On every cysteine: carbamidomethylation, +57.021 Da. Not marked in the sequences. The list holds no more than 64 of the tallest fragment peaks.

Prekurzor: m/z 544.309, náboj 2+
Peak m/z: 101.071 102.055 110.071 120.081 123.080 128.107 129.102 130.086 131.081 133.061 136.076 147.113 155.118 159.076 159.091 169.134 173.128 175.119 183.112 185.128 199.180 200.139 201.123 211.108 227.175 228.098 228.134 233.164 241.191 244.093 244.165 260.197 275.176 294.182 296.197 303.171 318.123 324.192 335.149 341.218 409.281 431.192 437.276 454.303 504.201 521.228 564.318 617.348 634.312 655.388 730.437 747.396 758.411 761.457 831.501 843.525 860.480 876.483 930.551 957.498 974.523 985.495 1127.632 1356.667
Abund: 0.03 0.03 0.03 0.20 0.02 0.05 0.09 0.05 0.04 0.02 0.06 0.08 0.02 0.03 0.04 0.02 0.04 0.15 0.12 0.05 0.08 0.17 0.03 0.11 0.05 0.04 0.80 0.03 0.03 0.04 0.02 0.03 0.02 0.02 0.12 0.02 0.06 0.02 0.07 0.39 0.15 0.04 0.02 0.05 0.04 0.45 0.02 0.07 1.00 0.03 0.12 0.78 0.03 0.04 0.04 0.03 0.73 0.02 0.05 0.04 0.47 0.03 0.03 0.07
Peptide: INLLLWCR
Confidence: uncertain, 50%
Not ruled out: INLLIWCR - uncertain, 50%
Precursor neutral mass: 1086.603 Da
Peaks accounted for (first sequence): y4 634.312 | b2 228.134 | y5 747.396 | y6 860.480 | y7 974.523 | y3 521.228 | b3 341.218 | a2 200.139 | y1 175.119 | b2-NH3 211.108 | internal LL-CO 199.180 | y2 335.149 | y2-NH3 318.123 | internal LL 227.175 | b4 454.303 | y7-NH3 957.498 | y3-NH3 504.201 | immonium W 159.091 | b3-NH3 324.192 | b4-NH3 437.276

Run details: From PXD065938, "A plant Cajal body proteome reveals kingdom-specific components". In terms of species, the sample is from Nicotiana benthamiana. The sample: material: leaf nuclear fractions and isolated Cajal bodies; extract: fluorescence-activated sorted nuclei and particles, crosslink reversed; method: label-free, Orbitrap Exploris 480, top20 HCD; pooled peak list. Protease for the digest: trypsin. Processing: isotope clusters collapsed and converted to charge 1; other peaks left as measured.